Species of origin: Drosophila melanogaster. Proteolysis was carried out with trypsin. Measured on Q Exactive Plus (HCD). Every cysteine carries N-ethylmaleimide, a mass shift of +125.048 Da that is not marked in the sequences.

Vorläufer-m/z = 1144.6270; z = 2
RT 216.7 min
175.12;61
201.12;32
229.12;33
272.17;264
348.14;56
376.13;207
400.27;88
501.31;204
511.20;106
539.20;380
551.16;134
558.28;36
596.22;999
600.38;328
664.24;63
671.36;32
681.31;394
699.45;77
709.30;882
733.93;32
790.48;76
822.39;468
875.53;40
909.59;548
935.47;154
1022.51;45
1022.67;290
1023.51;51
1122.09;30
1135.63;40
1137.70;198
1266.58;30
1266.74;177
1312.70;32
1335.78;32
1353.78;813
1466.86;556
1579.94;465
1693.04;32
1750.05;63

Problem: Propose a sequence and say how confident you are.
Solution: CFYGILLSEDLPLVVTKPR
How sure: 99%
Runners-up: n/a

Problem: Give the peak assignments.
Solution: y1 at 175.12; y2 at 272.17; y3 at 400.27; y4 at 501.31; y5 at 600.38; y6 at 699.45; y8 at 909.59; y9 at 1022.67; y10 at 1137.70; y11 at 1266.74; y12 at 1353.78; y13 at 1466.86; y13 2+ at 733.93; y14 at 1579.94; y14 2+ at 790.48; y15 at 1693.04; y16 at 1750.05; y16 2+ at 875.53; b2 at 376.13; b3 at 539.20; b4 at 596.22; b5 at 709.30; b6 at 822.39; b7 at 935.47; b8 at 1022.51; b10 at 1266.58; a2 at 348.14; a3 at 511.20; a5 at 681.31; precursor-H2O 2+ at 1135.63; internal-LS at 201.12; internal-DL at 229.12; b8 iso1 at 1023.51

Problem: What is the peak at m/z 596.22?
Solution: That's b4 at m/z 596.22, in other words the first 4 residues (CFYG), charge 1+.

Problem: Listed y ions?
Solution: y1, y2, y3, y4, y5, y6, y8, y9, y10, y11, y12, y13, y14, y15 and y16.

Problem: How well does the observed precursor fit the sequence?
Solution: m/z (calc) = 1144.6216; error = +4.7 ppm.